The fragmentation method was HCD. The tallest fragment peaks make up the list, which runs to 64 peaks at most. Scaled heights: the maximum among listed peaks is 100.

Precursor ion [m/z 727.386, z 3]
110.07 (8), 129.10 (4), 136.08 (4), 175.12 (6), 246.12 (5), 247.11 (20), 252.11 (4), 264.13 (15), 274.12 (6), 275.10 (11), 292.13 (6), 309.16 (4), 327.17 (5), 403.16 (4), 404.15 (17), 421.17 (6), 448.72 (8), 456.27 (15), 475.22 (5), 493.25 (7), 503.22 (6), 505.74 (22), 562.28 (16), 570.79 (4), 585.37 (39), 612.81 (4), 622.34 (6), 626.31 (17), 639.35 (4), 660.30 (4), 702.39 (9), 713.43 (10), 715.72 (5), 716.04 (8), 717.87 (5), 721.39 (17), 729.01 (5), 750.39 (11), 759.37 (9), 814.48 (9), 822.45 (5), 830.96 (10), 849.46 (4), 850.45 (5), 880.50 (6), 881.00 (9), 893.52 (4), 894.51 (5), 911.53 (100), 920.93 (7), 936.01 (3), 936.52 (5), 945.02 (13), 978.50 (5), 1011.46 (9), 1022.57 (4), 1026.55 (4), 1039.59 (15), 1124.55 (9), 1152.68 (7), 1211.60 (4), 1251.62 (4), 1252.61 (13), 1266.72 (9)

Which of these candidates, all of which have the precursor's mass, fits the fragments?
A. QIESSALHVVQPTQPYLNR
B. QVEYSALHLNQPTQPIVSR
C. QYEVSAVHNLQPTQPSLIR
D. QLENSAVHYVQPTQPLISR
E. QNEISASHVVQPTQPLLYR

Answer: C
The number of matched b and y ions is 2 for A, 3 for B, 16 for C, 8 for D and 2 for E.

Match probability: 99%
Fragment assignments:
- immonium H, 110.07
- immonium Y, 136.08
- y1, 175.12
- internal-HN, 252.11
- a2, 264.13
- b2-H2O, 274.12
- b2-NH3, 275.10
- b2, 292.13
- internal-QPT-H2O, 309.16
- internal-QPT, 327.17
- b3-H2O, 403.16
- b3-NH3, 404.15
- b3, 421.17
- b8-H2O 2+, 448.72
- y8 2+, 456.27
- internal-HNLQ, 493.25
- b4-NH3, 503.22
- b9-H2O 2+, 505.74
- b10-H2O 2+, 562.28
- y5, 585.37
- b11-H2O 2+, 626.31
- b6-H2O, 660.30
- y12 2+, 702.39
- y6, 713.43
- precursor-H2O 3+, 721.39
- b7-H2O, 759.37
- y7, 814.48
- y15-NH3 2+, 822.45
- y15 2+, 830.96
- y16 2+, 880.50
- y16 2+ 13C, 881.00
- y8-H2O, 893.52
- y8-NH3, 894.51
- y8, 911.53
- y17-H2O 2+, 936.01
- y17-H2O 2+ 13C, 936.52
- y17 2+, 945.02
- b9-NH3, 1011.46
- y9-NH3, 1022.57
- y18 2+, 1026.55
- y9, 1039.59
- b10-NH3, 1124.55
- y10, 1152.68
- b11-H2O, 1251.62
- b11-NH3, 1252.61
- y11, 1266.72